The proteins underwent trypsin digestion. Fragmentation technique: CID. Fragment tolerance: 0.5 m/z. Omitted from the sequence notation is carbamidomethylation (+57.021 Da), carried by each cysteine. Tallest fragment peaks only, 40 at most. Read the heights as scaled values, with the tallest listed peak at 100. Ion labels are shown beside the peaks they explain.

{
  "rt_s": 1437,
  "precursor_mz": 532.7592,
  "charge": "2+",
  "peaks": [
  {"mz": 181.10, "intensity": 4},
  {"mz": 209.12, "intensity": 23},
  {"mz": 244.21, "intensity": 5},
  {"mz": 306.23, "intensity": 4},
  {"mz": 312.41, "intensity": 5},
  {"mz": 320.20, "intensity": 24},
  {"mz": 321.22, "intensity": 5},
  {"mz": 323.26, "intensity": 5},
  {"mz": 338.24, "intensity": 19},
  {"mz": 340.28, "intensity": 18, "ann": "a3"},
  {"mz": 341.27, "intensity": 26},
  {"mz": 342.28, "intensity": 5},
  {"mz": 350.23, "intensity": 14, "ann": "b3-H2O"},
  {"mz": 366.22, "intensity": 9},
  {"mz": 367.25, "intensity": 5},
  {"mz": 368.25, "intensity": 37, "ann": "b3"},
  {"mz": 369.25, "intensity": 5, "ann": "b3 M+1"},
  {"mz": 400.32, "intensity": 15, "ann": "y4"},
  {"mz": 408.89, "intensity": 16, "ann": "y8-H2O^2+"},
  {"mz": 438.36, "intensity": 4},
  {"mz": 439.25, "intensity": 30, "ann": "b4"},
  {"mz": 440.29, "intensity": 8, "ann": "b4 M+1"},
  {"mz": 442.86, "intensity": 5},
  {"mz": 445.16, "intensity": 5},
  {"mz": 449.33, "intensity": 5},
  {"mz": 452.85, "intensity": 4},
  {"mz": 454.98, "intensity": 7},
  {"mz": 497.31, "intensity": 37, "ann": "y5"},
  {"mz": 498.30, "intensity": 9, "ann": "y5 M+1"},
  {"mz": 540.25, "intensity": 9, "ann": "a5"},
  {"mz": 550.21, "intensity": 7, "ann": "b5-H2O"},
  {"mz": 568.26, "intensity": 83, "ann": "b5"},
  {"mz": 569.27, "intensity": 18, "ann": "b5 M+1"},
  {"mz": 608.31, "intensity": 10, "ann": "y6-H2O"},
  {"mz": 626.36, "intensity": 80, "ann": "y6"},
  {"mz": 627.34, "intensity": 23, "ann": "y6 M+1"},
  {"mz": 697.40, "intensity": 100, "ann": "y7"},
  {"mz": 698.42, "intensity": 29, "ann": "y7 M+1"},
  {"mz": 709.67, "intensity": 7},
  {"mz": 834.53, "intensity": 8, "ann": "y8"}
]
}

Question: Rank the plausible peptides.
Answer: {"TEHAEPPAGR": "almost certain, 99%"}

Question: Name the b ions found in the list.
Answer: b3, b4 and b5.

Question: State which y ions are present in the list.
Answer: y4, y5, y6, y7 and y8.

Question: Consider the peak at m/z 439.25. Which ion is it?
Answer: m/z 439.25 is b4: the first 4 residues (TEHA), charge 1+.

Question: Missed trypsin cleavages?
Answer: No.